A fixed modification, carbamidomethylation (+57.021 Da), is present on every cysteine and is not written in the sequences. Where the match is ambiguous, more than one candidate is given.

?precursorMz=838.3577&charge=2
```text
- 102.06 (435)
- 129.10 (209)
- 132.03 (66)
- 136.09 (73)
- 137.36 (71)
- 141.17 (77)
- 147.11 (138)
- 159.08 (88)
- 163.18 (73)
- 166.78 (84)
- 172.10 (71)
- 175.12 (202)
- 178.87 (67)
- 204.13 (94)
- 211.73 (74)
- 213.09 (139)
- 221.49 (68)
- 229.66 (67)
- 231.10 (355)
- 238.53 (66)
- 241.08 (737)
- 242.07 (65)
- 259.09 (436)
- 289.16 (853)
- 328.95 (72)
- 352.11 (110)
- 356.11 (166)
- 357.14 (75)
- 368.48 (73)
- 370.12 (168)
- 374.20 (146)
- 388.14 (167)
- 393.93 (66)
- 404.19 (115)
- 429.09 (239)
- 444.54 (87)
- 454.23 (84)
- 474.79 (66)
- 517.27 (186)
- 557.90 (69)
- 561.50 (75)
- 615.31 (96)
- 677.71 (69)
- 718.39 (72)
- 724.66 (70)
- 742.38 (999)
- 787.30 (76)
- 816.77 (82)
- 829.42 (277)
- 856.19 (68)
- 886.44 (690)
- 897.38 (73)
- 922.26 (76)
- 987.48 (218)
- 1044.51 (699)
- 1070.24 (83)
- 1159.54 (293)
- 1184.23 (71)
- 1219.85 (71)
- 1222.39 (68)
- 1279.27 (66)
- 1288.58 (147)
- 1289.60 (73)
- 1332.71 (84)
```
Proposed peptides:
  EEEEDGTGSPQLN[Deamidated]NR: 95%
PTMs: deamidation on N13
Formula: C65H102N20O32
Share of listed intensity explained: 64%
Backbone bonds with an ion: 12 of 14
Order taken from the database: P10-Q11
Annotated peaks:
```text
- 102.06 (435) "a1"
- 129.10 (209) "unassigned"
- 132.03 (66) "unassigned"
- 136.09 (73) "unassigned"
- 137.36 (71) "unassigned"
- 141.17 (77) "unassigned"
- 147.11 (138) "unassigned"
- 159.08 (88) "internal-GT"
- 163.18 (73) "unassigned"
- 166.78 (84) "unassigned"
- 172.10 (71) "unassigned"
- 175.12 (202) "y1"
- 178.87 (67) "unassigned"
- 204.13 (94) "unassigned"
- 211.73 (74) "unassigned"
- 213.09 (139) "unassigned"
- 221.49 (68) "unassigned"
- 229.66 (67) "unassigned"
- 231.10 (355) "a2"
- 238.53 (66) "unassigned"
- 241.08 (737) "b2-H2O"
- 242.07 (65) "unassigned"
- 259.09 (436) "b2"
- 289.16 (853) "y2"
- 328.95 (72) "unassigned"
- 352.11 (110) "unassigned"
- 356.11 (166) "unassigned"
- 357.14 (75) "unassigned"
- 368.48 (73) "unassigned"
- 370.12 (168) "b3-H2O"
- 374.20 (146) "unassigned"
- 388.14 (167) "b3"
- 393.93 (66) "unassigned"
- 404.19 (115) "y3"
- 429.09 (239) "unassigned"
- 444.54 (87) "unassigned"
- 454.23 (84) "internal-PQLN[Deamidated]"
- 474.79 (66) "unassigned"
- 517.27 (186) "y4"
- 557.90 (69) "unassigned"
- 561.50 (75) "unassigned"
- 615.31 (96) "unassigned"
- 677.71 (69) "unassigned"
- 718.39 (72) "unassigned"
- 724.66 (70) "unassigned"
- 742.38 (999) "y6"
- 787.30 (76) "unassigned"
- 816.77 (82) "unassigned"
- 829.42 (277) "y7"
- 856.19 (68) "unassigned"
- 886.44 (690) "y8"
- 897.38 (73) "unassigned"
- 922.26 (76) "unassigned"
- 987.48 (218) "y9"
- 1044.51 (699) "y10"
- 1070.24 (83) "unassigned"
- 1159.54 (293) "y11"
- 1184.23 (71) "unassigned"
- 1219.85 (71) "unassigned"
- 1222.39 (68) "unassigned"
- 1279.27 (66) "unassigned"
- 1288.58 (147) "y12"
- 1289.60 (73) "unassigned"
- 1332.71 (84) "unassigned"
```

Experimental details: In terms of species, the sample is from Homo sapiens. The sample: clinical group: histologically normal; time: adult; material: adrenal gland; extract: basic reversed-phase peptide fractionation; method: basic reversed-phase fractionation, LTQ Orbitrap Velos; fraction: 24. The sample was digested using trypsin. Precursors were fragmented using HCD.